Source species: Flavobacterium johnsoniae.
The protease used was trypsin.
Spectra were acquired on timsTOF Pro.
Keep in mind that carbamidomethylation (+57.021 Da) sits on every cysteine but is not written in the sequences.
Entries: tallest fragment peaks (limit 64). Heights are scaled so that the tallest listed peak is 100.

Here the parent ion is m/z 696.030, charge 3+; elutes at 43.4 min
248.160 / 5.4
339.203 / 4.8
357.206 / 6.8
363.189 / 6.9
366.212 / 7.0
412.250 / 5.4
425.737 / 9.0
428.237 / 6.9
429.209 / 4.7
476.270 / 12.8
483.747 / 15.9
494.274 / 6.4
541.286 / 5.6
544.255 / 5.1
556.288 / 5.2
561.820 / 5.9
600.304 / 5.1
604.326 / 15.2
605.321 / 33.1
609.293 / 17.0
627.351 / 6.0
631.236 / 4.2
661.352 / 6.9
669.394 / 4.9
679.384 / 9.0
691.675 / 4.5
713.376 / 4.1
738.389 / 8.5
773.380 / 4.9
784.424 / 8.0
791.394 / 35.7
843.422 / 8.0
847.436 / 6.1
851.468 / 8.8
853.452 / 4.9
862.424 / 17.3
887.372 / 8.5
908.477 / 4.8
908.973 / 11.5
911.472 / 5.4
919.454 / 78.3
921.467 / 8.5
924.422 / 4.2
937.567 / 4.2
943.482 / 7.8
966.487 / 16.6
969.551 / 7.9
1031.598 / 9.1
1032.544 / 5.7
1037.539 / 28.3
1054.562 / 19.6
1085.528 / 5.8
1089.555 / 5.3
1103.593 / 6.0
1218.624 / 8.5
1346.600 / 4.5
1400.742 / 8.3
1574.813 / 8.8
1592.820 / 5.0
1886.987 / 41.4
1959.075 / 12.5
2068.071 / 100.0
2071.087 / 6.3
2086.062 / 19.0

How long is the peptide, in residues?
It contains 19 residues.

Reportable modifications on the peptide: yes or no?
None.

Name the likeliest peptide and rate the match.
QAALQDKIDALGAWEIDTK
Assignment confidence: 99%
Other contenders: nothing close

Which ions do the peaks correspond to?
248.160 [y2]; 363.189 [y3]; 476.270 [y4]; 605.321 [y5]; 791.394 [y6]; 862.424 [y7]; 919.454 [y8]; 1032.544 [y9]; 1103.593 [y10]; 1218.624 [y11]; 1574.813 [y14]; 908.477 [y16²⁺]; 1886.987 [y17]; 1054.562 [b10]; 773.380 [y6-H2O]; 843.422 [y15-NH3²⁺]; 366.212 [b4-H2O]; 494.274 [b5-H2O]; 609.293 [b6-H2O]; 738.389 [b7-NH3]; 851.468 [b8-NH3]; 425.737 [b8-H2O²⁺]; 966.487 [b9-NH3]; 483.747 [b9-NH3²⁺]; 1037.539 [b10-NH3]; 604.326 [b12-NH3²⁺]; 1592.820 [b15-H2O]; 853.452 [b16-H2O²⁺]; 911.472 [b17-NH3²⁺]

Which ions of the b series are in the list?
b10.

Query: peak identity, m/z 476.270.
m/z 476.270 is labelled y4, which refers to the last 4 residues (IDTK), charge 1+.